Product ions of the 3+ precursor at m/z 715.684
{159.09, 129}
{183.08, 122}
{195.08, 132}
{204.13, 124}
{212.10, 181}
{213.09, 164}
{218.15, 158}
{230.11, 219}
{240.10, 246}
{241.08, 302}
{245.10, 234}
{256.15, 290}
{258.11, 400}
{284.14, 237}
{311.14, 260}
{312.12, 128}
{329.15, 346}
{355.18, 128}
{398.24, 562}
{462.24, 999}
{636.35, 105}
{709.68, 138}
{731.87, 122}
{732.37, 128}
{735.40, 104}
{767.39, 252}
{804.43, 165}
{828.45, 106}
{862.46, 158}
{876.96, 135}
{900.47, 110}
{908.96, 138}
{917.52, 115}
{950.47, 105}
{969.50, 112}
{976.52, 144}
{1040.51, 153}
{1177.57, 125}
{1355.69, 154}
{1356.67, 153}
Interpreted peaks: 218.15 -> y2 | 462.24 -> y4 | 1040.51 -> y9 | 1177.57 -> y10 | 731.87 -> y13²⁺ | 767.39 -> y14²⁺ | 908.96 -> y16²⁺ | 258.11 -> b2 | 329.15 -> b3 | 398.24 -> y4-CH4SO | 976.52 -> y9-CH4SO | 735.40 -> y14-CH4SO²⁺ | 876.96 -> y16-CH4SO²⁺ | 240.10 -> b2-H2O | 241.08 -> b2-NH3 | 311.14 -> b3-H2O | 312.12 -> b3-NH3 | 950.47 -> b9-H2O | 230.11 -> a2 | 709.68 -> p-H2O³⁺ | 245.10 -> internal PM(+15.99) | 256.15 -> internal PW-CO | 284.14 -> internal PW | 355.18 -> internal APW | 159.09 -> imm W | 732.37 -> y13²⁺+i
Candidate: QEAPWATLAHSTQYVPM(+15.99)AK - 90%
Mods: oxidation on M17
Formula: C96H145N25O29S
Calculated monoisotopic mass: 2144.0361 Da
Explained intensity: 76%
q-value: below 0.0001
Precursor neutral mass: 2144.030 Da

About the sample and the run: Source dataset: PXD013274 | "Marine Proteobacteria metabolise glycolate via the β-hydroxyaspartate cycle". In terms of species, the sample is from Paracoccus denitrificans PD1222. Conditions of this sample: strain: PD1222; material: cells; time: mid-exponential phase; extract: SDS lysate, tryptic peptides (SP3). Enzymatic digestion was performed using trypsin. The spectra were recorded on Q Exactive.